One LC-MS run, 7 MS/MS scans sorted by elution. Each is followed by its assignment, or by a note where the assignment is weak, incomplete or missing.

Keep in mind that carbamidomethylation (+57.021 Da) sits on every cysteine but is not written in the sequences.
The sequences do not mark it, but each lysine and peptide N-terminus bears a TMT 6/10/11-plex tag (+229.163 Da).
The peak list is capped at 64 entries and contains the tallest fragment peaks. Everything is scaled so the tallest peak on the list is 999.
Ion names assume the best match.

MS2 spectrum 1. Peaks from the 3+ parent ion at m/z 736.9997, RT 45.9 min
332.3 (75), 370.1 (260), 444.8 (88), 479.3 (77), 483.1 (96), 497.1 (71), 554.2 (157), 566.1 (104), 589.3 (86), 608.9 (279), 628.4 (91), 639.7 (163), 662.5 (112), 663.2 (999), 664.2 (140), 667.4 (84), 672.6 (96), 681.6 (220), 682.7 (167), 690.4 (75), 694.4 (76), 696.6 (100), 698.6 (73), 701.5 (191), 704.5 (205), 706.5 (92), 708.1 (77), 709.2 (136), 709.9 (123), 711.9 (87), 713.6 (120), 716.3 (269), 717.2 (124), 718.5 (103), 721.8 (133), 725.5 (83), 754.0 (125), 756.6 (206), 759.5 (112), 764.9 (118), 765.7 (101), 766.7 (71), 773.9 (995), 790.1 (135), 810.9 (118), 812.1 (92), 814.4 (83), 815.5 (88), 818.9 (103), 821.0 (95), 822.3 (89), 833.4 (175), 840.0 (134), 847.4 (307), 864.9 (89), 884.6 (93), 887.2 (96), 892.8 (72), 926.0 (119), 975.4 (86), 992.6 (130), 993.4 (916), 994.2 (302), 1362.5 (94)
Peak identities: y6++ 332.3, y4 479.3, b3-H2O 554.2, y5 566.1, y12++ or b9-H2O++ 608.9, y6 663.2, y6 iso1 664.2, b10++ 681.6, y7-H2O 716.3, y7-H2O iso1 717.2, b12-H2O++ 764.9, b12++ 773.9, b13++ 822.3, b5 833.4, y8 847.4, y9 or b6-H2O 975.4, b6 993.4, b6 iso1 994.2, b10 1362.5
First choice: PNMCTCPSGQIAPSCGSR
Reliability: 99%
Mods: only the fixed ones
Formula: C84[13C]4H146N27[15N]O30S4
Mass error: +1.2 ppm
Observed mass: 2207.977 Da
Residues whose order the peaks leave open: P1-T5, P7-Q10, I11-A12, C15-R18

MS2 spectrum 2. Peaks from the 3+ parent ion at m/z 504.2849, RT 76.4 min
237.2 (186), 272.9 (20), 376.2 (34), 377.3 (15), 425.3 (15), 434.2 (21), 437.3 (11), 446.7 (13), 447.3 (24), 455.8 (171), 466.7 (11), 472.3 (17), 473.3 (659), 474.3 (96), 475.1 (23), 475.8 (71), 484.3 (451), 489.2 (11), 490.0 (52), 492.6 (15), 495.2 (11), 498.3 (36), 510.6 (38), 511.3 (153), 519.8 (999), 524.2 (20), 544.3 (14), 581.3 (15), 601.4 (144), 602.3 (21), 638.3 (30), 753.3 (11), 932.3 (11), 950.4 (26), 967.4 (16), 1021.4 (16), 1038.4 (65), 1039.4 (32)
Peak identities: y2++ 237.2, y1 376.2, b6++ 455.8, y2 473.3, y2 iso1 474.3, b7++ 484.3, parent-H2O+++ 498.3, b8-H2O++ 510.6, b8++ 519.8, b2 524.2, b3 581.3, y4 601.4, y4 iso1 602.3, b4 638.3, b7-NH3 950.4, b8 1038.4, b8 iso1 1039.4
First choice: FFGGDR[+0.9840]GAPK
Reliability: 90%
Mods: citrullination on R6
Formula: C64[13C]8H109N15[15N]2O18
Mass error: -1.1 ppm
Observed mass: 1509.833 Da
Residues whose order the peaks leave open: F1-F2, D5-R6

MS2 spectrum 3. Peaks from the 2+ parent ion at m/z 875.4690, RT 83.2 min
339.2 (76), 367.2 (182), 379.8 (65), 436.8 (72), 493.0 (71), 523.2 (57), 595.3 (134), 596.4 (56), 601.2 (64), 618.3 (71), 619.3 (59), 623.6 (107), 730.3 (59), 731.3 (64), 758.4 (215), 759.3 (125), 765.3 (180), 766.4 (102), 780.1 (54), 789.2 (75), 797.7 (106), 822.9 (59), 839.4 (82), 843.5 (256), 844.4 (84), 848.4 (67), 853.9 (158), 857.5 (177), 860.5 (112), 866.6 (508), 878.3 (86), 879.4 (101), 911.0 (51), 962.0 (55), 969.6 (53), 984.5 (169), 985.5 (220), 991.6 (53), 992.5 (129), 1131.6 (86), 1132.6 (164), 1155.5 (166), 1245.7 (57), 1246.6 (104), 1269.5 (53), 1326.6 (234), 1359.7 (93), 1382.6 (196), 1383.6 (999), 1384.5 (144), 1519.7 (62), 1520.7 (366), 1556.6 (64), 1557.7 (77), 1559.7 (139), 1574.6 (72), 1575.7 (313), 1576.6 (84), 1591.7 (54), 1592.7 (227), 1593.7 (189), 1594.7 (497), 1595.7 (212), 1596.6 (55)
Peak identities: a1 339.2, b1 367.2, b4 595.3, b4 iso1 596.4, y5-H2O 601.2, a5 730.3, b5 758.4, b5 iso1 759.3, parent-H2O++ 866.6, y7 879.4, b7 984.5, y8 992.5, b8 1131.6, y9 1155.5, b9 1246.6, y10 1269.5, y11 1326.6, b10 1359.7, y12 1383.6, y12 iso1 1384.5, b12-H2O 1557.7, b12 1575.7, b12 iso1 1576.6
First choice: HGGNYLLFN[+0.9840]LSER
Reliability: 65%
Could also be: HGGNYLLFNLSER picked at isotope +1, 10%; HGGN[+0.9840]YLLFNLSER, 10%
The extra dalton could be deamidation or an isotope peak.
Observed mass: 1748.923 Da

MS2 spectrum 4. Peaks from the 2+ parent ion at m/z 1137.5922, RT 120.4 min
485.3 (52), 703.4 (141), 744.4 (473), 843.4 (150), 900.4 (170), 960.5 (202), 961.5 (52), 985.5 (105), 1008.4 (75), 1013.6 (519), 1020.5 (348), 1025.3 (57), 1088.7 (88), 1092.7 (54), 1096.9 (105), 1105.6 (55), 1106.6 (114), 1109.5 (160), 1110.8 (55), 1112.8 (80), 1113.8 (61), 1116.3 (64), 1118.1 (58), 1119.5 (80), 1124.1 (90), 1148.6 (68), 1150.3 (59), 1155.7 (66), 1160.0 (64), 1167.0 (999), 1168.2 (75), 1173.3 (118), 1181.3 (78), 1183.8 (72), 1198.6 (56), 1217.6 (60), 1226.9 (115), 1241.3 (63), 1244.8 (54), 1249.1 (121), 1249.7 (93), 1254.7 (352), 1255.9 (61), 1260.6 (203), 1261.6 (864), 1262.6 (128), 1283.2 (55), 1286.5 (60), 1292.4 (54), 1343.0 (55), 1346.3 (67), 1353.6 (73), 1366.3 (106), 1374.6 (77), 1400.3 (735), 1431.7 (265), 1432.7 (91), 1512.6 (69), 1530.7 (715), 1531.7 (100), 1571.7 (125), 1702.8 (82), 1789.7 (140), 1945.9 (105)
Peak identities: b3 485.3, y7 703.4, b6 744.4, b7 843.4, b8 900.4, a9 985.5, b9 1013.6, y10 1020.5, b10-NH3 1109.5, y12 1148.6, a11 1155.7, b11 1183.8, b12 1254.7, b12 iso1 1255.9, y13 1261.6, y13 iso1 1262.6, y14 1374.6, y15 1431.7, y15 iso1 1432.7, y16 1530.7, y16 iso1 1531.7, b15 1571.7, y18 1702.8, y19 1789.7, y21 1945.9
First choice: VGVSGDVGLP[+15.9949]GAP[+15.9949]GFP[+15.9949]GVAGMR
Reliability: 65%
Could also be: VGVSGDVGLP[+15.9949]GAP[+15.9949]GFPGVAGM[+15.9949]R, 5%
Too few site-determining ions to place the modification firmly.
Observed mass: 2273.170 Da

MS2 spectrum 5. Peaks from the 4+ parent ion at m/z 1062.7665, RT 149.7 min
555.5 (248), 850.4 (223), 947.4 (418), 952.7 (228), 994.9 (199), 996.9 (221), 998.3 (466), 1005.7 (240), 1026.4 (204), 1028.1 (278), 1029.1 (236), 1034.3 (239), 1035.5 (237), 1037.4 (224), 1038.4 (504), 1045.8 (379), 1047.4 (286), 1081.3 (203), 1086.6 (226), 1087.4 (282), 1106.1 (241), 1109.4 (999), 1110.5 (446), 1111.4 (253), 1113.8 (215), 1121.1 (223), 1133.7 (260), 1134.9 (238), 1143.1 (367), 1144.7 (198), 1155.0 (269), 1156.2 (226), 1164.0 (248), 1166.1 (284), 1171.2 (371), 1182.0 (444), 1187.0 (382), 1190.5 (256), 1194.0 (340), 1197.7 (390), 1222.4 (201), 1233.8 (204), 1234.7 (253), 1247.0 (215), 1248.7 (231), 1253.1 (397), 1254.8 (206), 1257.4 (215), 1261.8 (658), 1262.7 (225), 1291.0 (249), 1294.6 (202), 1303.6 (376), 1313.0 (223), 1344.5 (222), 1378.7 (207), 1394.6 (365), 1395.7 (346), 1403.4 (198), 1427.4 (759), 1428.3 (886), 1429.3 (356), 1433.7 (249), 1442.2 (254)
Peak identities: y8 850.4, y9 947.4, y10 1034.3, b8 1038.4, b9 1109.4, b9 iso1 1110.5, y25++ 1261.8, y13 1303.6, y27++ 1378.7, b12 1394.6, b12 iso1 1395.7, y28++ 1427.4
First choice: QSSASGYQAPSTPSFPVSPAYYPGLSSPATSPSPDSAAFR picked at isotope +1
Reliability: 80%
Could also be: Q[+0.9840]SSASGYQAPSTPSFPVSPAYYPGLSSPATSPSPDSAAFR, 5%
The extra dalton could be deamidation or an isotope peak.
Observed mass: 4247.037 Da (M+1 peak)

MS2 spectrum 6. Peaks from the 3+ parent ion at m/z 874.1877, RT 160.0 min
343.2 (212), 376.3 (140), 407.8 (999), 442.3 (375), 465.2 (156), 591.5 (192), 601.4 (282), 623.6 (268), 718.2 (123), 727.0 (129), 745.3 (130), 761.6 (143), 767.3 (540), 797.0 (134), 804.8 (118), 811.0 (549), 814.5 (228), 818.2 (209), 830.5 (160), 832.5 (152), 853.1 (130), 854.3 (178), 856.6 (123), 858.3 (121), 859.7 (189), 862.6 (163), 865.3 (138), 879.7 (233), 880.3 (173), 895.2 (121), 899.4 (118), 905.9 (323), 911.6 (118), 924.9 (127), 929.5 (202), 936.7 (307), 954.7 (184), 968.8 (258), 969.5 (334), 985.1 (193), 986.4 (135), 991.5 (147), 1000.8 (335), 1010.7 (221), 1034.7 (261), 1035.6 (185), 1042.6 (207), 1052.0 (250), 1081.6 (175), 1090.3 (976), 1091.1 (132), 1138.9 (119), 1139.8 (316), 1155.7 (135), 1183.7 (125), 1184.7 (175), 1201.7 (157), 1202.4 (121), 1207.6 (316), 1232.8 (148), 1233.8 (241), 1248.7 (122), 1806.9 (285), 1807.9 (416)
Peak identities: b1 343.2, y1 376.3, y6++ 407.8, b2 442.3, y7++ 465.2, y4 601.4, y13-H2O++ 761.6, y6 814.5, b15-H2O++ 895.2, y16-H2O++ or y7-H2O 911.6, y7 929.5, y17++ 985.1, b17++ 1010.7, y8 1042.6, b8 1081.6, y19++ 1090.3, y20++ 1139.8, y9 1155.7, b15 1806.9
First choice: IVPLENGEVVVSLIN[+0.9840]GRPGAK
Reliability: 99%
Mods: deamidation on N15
Formula: C112[13C]8H204N28[15N]2O34
Mass error: +1.8 ppm
Observed mass: 2619.541 Da
Residues whose order the peaks leave open: P3-L4, E5-E8, V9-S12, G16-R17, P18-A20

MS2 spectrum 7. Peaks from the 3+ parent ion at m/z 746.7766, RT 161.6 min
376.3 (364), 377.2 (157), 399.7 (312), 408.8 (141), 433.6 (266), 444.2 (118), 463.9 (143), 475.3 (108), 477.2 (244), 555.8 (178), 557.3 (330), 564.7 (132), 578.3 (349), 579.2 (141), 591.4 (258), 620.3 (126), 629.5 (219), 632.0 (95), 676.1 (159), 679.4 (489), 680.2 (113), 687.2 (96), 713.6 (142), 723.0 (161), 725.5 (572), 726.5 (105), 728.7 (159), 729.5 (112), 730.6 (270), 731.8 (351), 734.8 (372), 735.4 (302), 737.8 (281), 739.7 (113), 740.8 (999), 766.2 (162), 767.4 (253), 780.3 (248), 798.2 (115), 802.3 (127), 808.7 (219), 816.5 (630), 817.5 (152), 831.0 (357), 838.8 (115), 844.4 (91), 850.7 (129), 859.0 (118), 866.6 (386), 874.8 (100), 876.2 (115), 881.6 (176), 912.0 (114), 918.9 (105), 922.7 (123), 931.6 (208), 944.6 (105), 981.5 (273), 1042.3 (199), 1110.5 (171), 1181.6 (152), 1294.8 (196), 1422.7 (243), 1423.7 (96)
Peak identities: y1 376.3, y5++ 408.8, b2 444.2, y2 477.2, b8++ or y8-H2O++ 555.8, b3 557.3, y8++ 564.7, y3 578.3, y3 iso1 579.2, b9++ 591.4, y9++ 629.5, y4 679.4, y4 iso1 680.2, parent-H2O+++ 740.8, b5 767.4, b12++ 780.3, y5 816.5, y5 iso1 817.5, b13++ 831.0, b6 866.6, b14++ 881.6, y6 944.6, b7 981.5, b8 or y8-H2O 1110.5, b9 1181.6, b10 1294.8, b11 1422.7, b11 iso1 1423.7
First choice: TILPLVDEALQHTTTK
Reliability: 99%
Mods: only the fixed ones
Formula: C95[13C]8H174N22[15N]2O30
Mass error: +1.9 ppm
Observed mass: 2237.308 Da
Residues whose order the peaks leave open: T1-I2, P4-L5

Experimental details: The sample originates from Homo sapiens. Brain capillaries lysed in DDM buffer, sonicated, reduced/alkylated, TCA-precipitated, LysC/trypsin digested, TMT 10-plex labelled, pooled, high-pH reversed-phase fractionated into 8 fractions; LC-MS2/MS3 on Orbitrap Fusion. Digestion of the proteins employed trypsin. The fragmentation method was CID, and the measurements were made on Orbitrap Fusion. The fragment scans are low resolution (about ±0.5 m/z).